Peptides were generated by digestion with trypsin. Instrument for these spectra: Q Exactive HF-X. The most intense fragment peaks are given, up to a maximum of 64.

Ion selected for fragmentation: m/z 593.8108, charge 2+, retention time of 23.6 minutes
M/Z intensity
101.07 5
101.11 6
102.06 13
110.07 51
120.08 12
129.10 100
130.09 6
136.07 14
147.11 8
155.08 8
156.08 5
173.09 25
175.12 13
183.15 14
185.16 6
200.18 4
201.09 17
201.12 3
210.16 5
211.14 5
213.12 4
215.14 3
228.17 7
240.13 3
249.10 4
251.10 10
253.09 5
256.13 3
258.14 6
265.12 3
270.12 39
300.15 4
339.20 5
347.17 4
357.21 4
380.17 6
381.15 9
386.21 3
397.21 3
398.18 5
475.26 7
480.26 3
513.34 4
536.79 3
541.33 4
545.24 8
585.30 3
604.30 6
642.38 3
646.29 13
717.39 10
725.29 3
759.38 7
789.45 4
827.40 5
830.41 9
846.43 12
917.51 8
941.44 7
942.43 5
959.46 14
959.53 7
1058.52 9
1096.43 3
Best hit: KVEALTFQHN
Match confidence: 99%
Modifications: none
Molecular formula: C53H83N15O16
Calculated monoisotopic mass: 1185.6142 Da
Mass error: -6.0 ppm
Matched intensity: 54%
Termini: one end was not made by the enzyme
Ion assignments: [(270.12, "y2"), (398.18, "y3"), (545.24, "y4"), (646.29, "y5"), (759.38, "y6"), (830.41, "y7"), (959.46, "y8"), (1058.52, "y9"), (228.17, "b2"), (357.21, "b3"), (541.33, "b5"), (642.38, "b6"), (789.45, "b7"), (917.51, "b8"), (253.09, "y2-NH3"), (380.17, "y3-H2O"), (381.15, "y3-NH3"), (941.44, "y8-H2O"), (942.43, "y8-NH3"), (210.16, "b2-H2O"), (211.14, "b2-NH3"), (339.20, "b3-H2O"), (101.11, "a1"), (200.18, "a2"), (513.34, "a5"), (585.30, "parent-NH3++"), (173.09, "internal-EA-CO"), (201.09, "internal-EA"), (215.14, "internal-LT"), (300.15, "internal-VEA"), (101.07, "immonium Q"), (102.06, "immonium E"), (110.07, "immonium H"), (120.08, "immonium F")]